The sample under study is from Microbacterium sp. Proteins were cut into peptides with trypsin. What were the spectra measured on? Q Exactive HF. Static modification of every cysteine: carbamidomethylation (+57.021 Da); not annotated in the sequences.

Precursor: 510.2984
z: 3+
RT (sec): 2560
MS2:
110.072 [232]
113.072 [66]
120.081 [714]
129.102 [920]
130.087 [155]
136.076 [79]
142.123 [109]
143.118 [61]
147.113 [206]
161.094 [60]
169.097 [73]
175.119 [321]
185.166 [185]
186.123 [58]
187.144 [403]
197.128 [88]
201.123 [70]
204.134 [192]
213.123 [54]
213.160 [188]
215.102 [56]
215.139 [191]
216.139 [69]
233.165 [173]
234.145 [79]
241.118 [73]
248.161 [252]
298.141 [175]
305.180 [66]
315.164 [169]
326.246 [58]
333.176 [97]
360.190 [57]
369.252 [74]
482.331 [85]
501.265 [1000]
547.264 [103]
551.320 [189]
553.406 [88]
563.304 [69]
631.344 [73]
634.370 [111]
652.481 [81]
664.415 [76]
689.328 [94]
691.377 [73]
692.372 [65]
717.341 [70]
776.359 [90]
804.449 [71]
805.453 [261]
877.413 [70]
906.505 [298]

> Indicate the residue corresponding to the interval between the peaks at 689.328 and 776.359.
The observed gap, 87.031, agrees with the residue mass of serine (S), 87.032.

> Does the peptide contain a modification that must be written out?
No.

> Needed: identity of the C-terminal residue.
Lysine, K.

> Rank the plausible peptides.
VKVLLVTSGMPAEGK
Confidence: almost certain

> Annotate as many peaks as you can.
147.113 -> y1+, 204.134 -> y2+, 333.176 -> y3+, 501.265 -> y5+, 689.328 -> y7+, 776.359 -> y8+, 877.413 -> y9+, 553.406 -> b5+, 652.481 -> b6+, 129.102 -> y1-H2O+, 130.087 -> y1-NH3+, 186.123 -> y2-H2O+, 315.164 -> y3-H2O+, 298.141 -> int. PAE

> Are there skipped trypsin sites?
1, namely after K2.

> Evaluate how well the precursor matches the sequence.
The theoretical m/z is 510.2971, which gives an error of +2.6 ppm.

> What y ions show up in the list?
y1, y2, y3, y5, y7, y8 and y9.

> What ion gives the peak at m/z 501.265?
The identity of the m/z 501.265 peak is y5+: the last 5 residues (PAEGK), charge 1+.